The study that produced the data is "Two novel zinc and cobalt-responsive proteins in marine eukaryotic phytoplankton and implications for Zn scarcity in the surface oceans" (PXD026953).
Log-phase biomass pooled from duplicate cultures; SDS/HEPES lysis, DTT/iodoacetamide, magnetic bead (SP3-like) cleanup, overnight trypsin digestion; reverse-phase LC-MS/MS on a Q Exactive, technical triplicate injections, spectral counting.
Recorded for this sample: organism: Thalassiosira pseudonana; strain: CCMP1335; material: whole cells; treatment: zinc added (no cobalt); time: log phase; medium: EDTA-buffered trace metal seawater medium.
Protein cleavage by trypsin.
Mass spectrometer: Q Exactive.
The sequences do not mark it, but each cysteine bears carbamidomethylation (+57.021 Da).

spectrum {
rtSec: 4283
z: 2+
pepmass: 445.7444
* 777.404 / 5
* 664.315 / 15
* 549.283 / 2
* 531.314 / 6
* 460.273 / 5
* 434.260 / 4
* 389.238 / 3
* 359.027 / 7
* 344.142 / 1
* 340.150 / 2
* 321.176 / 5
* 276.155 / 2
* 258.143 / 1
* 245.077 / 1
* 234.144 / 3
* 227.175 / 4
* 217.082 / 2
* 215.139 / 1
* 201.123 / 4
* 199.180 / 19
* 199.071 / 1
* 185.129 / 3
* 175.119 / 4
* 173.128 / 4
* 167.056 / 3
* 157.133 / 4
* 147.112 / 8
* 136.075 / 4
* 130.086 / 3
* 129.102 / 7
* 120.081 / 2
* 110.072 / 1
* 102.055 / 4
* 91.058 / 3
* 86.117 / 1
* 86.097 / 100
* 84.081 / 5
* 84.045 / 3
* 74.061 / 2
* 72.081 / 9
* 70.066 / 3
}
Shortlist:
* LLDDLSSK, confident, 99%
Calculated monoisotopic mass: 889.4757 Da
Mass error: -1.6 ppm
Matched intensity: 71%
Cleavages seen: 7 of 7
Neutral mass: 889.474 Da
Fragment annotation:
147.112	y1
234.144	y2
321.176	y3
434.260	y4
549.283	y5
664.315	y6
777.404	y7
227.175	b2
129.102	y1-H2O
130.086	y1-NH3
199.180	a2
173.128	internal-LS-CO
201.123	internal-LS
344.142	internal-LDD
84.081	immonium K-NH3
86.097	immonium L/I